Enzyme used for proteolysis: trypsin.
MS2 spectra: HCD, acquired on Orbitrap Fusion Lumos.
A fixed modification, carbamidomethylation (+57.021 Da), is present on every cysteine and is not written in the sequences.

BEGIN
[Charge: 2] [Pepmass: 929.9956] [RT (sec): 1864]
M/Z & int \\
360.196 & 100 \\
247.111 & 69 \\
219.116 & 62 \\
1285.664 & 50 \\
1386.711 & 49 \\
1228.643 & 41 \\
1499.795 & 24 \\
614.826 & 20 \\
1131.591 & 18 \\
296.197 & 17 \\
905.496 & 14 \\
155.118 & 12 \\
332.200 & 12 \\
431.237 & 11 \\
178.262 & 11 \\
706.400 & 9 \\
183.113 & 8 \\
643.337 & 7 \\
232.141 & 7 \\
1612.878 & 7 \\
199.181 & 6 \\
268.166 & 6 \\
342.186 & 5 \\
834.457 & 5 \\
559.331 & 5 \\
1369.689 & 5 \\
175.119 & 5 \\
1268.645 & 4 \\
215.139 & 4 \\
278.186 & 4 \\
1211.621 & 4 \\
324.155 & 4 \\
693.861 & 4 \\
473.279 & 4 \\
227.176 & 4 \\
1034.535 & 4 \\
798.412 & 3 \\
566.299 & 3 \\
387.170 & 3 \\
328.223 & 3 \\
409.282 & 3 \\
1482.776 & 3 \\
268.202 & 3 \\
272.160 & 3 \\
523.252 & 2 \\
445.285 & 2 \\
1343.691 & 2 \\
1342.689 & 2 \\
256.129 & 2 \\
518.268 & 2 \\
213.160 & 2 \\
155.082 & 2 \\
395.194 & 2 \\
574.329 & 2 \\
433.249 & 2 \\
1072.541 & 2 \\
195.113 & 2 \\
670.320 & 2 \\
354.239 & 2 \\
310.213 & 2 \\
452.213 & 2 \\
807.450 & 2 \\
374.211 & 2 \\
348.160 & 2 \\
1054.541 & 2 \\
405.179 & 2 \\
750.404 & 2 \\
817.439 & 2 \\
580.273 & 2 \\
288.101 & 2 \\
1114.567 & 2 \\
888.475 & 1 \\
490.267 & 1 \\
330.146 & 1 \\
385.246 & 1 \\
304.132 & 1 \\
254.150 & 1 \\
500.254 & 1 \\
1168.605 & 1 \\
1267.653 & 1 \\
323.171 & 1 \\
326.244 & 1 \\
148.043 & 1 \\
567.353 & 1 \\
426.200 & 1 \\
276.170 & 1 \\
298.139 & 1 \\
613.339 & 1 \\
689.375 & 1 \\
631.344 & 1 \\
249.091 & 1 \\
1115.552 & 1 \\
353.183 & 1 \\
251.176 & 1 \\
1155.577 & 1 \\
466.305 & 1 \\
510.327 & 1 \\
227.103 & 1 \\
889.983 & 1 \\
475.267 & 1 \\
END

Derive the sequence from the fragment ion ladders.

From precursor m/z 929.9956 and charge 2+, the neutral mass comes to 1857.977 Da.

For the y series, read from the C-terminus and start from water plus a proton (19.018):
y1 175.119: +156.101 = R
y2 232.141: +57.022 = G
y4 431.237: +199.096 = perhaps A + Q (order unknown)
y5 559.331: +128.094 = K
y6 706.400: +147.069 = F
y7 834.457: +128.057 = Q
y8 905.496: +71.039 = A
y9 1034.535: +129.039 = E
y10 1131.591: +97.056 = P
y11 1228.643: +97.052 = P
y12 1285.664: +57.021 = G
y13 1386.711: +101.047 = T
y15 1612.878: +226.167 = a mass that would fit L/I + L/I
What remains between the final y ion and the whole peptide (MH+)? 246.11 = perhaps M(+15.99) + V (order unknown)

Starting from a proton (1.007), the b series reads from the N-terminus:
b2 247.111: +246.104 = perhaps M(+15.99) + V (order unknown)
b3 360.196: +113.085 = L/I
b4 473.279: +113.083 = L/I
b5 574.329: +101.050 = T
b6 631.344: +57.015 = G
b? 1499.795: +868.451 = an open gap
Gap from the last b ion to MH+ - H2O: 341.18 = an open gap

From b 1499.795, y 431.237 and the neutral mass: 71.04 = A
From b 1499.795, y 232.141 and the neutral mass: 128.06 = Q

So far the sequence reads [gap 246.104]LLTGPPEAQFKAQGR, with masses in place of the unread parts. Any L could be I.

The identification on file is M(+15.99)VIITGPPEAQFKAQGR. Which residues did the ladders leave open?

M(+15.99)V weighs 246.104, for the gap of 246.104.
Total: 1857.977 Da calculated, 1857.977 Da from the precursor.

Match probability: 0.99
Peak labels: 155.082: internal GP, 175.119: y1, 183.113: b2-CH4SO, 195.113: internal PP, 199.181: internal II-CO, 213.160: internal VI, 215.139: internal IT, 219.116: a2, 227.103: internal PE, 227.176: internal II, 232.141: y2, 247.111: b2, 254.150: internal ITG-H2O, 256.129: internal TGP, 272.160: internal ITG, 276.170: internal FK, 296.197: b3-CH4SO, 298.139: internal PEA, 310.213: internal IIT-H2O, 324.155: internal PPE, 326.244: internal VII, 328.223: internal IIT, 332.200: a3, 342.186: b3-H2O, 353.183: internal TGPP, 360.196: b3, 385.246: internal IITG, 395.194: internal PPEA, 409.282: b4-CH4SO, 426.200: internal PEAQ, 431.237: y4, 445.285: a4, 473.279: b4, 475.267: internal AQFK, 510.327: b5-CH4SO, 523.252: internal PPEAQ, 559.331: y5, 566.299: y10++, 567.353: b6-CH4SO, 574.329: b5, 613.339: b6-H2O, 614.826: y11++, 631.344: b6, 643.337: y12++, 670.320: internal PPEAQF, 689.375: y6-NH3, 693.861: y13++, 706.400: y6, 750.404: b14++, 807.450: b8-H2O, 817.439: y7-NH3, 834.457: y7, 888.475: y8-NH3, 905.496: y8, 1034.535: y9, 1114.567: y10-NH3, 1131.591: y10, 1211.621: y11-NH3, 1228.643: y11, 1267.653: y12-H2O, 1268.645: y12-NH3, 1285.664: y12, 1369.689: y13-NH3, 1386.711: y13, 1482.776: b14-NH3, 1499.795: b14, 1612.878: y15